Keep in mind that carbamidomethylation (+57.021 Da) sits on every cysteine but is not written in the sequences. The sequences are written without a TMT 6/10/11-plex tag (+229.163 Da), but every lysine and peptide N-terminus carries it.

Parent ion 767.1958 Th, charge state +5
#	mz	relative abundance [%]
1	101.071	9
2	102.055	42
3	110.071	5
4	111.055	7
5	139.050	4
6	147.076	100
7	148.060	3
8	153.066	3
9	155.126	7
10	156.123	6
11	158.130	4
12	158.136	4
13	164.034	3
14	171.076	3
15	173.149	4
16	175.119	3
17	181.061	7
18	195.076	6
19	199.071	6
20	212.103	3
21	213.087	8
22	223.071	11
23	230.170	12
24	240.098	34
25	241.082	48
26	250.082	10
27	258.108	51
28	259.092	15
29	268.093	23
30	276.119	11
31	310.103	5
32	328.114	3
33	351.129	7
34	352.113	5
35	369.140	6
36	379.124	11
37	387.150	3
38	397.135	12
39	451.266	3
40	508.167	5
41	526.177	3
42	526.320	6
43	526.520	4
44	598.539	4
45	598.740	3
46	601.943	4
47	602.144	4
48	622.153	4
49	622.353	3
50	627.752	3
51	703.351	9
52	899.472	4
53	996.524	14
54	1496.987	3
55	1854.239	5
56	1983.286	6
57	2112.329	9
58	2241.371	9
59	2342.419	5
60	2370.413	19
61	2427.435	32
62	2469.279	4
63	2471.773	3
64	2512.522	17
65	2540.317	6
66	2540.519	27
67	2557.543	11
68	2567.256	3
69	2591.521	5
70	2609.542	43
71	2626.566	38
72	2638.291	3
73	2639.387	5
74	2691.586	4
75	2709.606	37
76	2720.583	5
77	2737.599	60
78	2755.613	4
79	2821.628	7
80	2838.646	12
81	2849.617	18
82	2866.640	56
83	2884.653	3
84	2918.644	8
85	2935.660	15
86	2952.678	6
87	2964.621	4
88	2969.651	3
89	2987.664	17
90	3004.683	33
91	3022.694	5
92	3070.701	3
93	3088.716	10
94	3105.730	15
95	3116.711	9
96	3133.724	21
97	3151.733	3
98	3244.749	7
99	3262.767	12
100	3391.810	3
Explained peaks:
m/z 102.06: immonium E
m/z 110.07: immonium H
m/z 175.12: y(1)
m/z 230.17: tag ion
m/z 451.27: y(3)
m/z 703.35: y(5)
m/z 899.47: y(7)
m/z 996.52: y(8)
m/z 2469.28: b(16)-H3PO4
m/z 2540.32: b(17)-H3PO4
m/z 2567.26: b(16)
m/z 2638.29: b(17)
m/z 2639.39: b(18)-H3PO4
First choice: AVKRPNEDS[+79.9663]DEDEEKGAVVPPVHDIYR 90%
Mods: phosphorylation on S9
Calculated monoisotopic mass: 3830.9449 Da
Bond coverage: 7 of 26
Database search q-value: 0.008
Source protein: Cleavage stimulation factor subunit 3 (CSTF3, Q12996)
Protein positions: 683-709
Species: Homo sapiens
Observed mass: 3830.943 Da

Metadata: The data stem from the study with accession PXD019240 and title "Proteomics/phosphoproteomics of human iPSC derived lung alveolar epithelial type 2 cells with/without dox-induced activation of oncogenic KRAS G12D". The sample derives from Homo sapiens. Recorded for this sample: strain: iPSC line with NKX2-1 GFP and SFTPC tdTomato reporters; material: iPSC-derived alveolar epithelial type 2 cells; genotype: doxycycline-inducible KRAS G12D in AAVS1; extract: phosphopeptide enrichment; tmt mix: doxycycline vs vehicle. Protease for the digest: trypsin. The instrument used was Q Exactive HF-X. Fragments with a clear isotope pattern were recalculated as singly charged ions.